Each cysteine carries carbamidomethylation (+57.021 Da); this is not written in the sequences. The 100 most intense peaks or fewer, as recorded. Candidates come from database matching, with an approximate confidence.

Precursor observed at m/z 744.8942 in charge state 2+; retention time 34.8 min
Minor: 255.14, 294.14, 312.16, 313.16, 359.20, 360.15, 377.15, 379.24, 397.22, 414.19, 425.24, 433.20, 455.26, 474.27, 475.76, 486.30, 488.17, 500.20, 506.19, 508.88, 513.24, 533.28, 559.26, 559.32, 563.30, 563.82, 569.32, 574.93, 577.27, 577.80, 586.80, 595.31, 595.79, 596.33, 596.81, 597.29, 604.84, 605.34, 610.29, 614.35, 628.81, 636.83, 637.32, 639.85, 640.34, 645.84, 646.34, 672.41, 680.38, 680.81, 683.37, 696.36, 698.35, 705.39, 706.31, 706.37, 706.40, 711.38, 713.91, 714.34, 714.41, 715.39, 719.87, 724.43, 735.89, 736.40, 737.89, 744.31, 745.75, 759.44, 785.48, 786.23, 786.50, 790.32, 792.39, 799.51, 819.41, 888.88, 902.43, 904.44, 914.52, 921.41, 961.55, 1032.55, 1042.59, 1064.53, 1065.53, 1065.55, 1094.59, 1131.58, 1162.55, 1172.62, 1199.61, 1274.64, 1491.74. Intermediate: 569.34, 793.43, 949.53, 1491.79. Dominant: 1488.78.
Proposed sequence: [-17.0265]-QVTIDGVSHPLSPR
Chance of being right: 99%
Modified residues: cyclisation to pyroglutamate on the N-terminus
Elemental formula: C65H105N19O21
Explained intensity: 56%
Backbone bonds with an ion: 8 of 13
Order not fixed by the main ion series: Q1-V2, S8-H9, P10-L11, S12-R14
Matched peaks: 255.14 [y2-NH3], 294.14 [b3-H2O], 312.16 [b3], 359.20 [y3], 397.22 [y7^2+], 425.24 [b4], 455.26 [y4-NH3], 569.34 [y5], 597.29 [b6], 639.85 [y12^2+], 640.34 [y12^2+ 13C], 680.38 [y13-H2O^2+], 696.36 [b7], 735.89 [precursor-H2O^2+], 793.43 [y7], 902.43 [b9-H2O], 949.53 [y9], 1064.53 [y10], 1065.53 [y10 13C], 1199.61 [b12-H2O], 1488.78 [precursor]

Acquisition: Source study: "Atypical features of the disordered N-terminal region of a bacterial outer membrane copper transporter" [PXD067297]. Sample species: Caulobacter vibrioides NA1000. Conditions of this sample: strain: NA1000; medium: PYE. Proteins were digested with trypsin. Analysis was carried out on timsTOF Pro.